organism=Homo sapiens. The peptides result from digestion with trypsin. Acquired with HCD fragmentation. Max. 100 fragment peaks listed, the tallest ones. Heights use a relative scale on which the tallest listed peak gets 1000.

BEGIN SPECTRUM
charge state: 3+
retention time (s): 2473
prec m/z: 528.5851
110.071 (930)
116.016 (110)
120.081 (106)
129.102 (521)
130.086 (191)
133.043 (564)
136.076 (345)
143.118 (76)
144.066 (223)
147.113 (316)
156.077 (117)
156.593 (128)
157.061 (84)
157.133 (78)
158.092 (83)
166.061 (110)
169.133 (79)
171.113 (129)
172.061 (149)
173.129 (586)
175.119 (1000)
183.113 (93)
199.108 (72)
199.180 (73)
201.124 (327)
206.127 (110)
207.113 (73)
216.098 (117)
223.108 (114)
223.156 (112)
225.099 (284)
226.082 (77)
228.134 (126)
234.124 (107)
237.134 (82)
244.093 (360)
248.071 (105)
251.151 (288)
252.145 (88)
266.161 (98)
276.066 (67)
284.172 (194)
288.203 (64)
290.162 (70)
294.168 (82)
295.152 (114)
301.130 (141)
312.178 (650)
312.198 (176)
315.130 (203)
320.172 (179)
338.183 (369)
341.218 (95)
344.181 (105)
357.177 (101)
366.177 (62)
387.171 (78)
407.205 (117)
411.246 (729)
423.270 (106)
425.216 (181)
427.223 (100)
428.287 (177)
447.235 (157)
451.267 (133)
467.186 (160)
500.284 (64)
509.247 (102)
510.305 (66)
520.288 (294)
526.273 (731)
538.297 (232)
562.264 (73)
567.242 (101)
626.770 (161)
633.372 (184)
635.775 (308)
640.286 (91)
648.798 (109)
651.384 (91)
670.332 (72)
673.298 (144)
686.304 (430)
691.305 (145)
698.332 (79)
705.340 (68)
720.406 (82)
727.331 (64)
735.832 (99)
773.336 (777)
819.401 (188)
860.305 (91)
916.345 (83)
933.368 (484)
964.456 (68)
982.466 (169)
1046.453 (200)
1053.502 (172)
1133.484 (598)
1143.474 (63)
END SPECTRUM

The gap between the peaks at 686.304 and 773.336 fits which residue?
The spacing of 87.032 matches serine (S), whose residue mass is 87.032.

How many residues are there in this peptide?
Residue count: 13.

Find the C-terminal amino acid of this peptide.
Residue: arginine (R).

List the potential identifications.
LSLHSLC[+57.0215]SC[+57.0215]DVHR
Confidence: 0.99

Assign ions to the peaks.
175.119 (y1+), 312.178 (y2+), 156.593 (y2++), 411.246 (y3+), 206.127 (y3++), 526.273 (y4+), 686.304 (y5+), 773.336 (y6+), 387.171 (y6++), 933.368 (y7+), 467.186 (y7++), 1046.453 (y8+), 1133.484 (y9+), 567.242 (y9++), 635.775 (y10++), 735.832 (y12++), 201.124 (b2+), 451.267 (b4+), 538.297 (b5+), 651.384 (b6+), 158.092 (y1-NH3+), 294.168 (y2-H2O+), 295.152 (y2-NH3+), 509.247 (y4-NH3+), 916.345 (y7-NH3+), 626.770 (y10-H2O++), 183.113 (b2-H2O+), 520.288 (b5-H2O+), 633.372 (b6-H2O+), 173.129 (a2+), 423.270 (a4+), 510.305 (a5+), 223.156 (int LH-CO), 225.099 (int HS), 237.134 (int VH), 248.071 (int C[+57.0215]S), 251.151 (int LH), 276.066 (int C[+57.0215]D), 320.172 (int SLH-H2O), 338.183 (int SLH), 425.216 (int SLHS), 110.071 (imm. H), 133.043 (imm. C(cam))

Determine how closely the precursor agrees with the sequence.
The calculated m/z equals 528.5854; accordingly, the error equals -0.6 ppm.

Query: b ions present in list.
b2, b4, b5 and b6.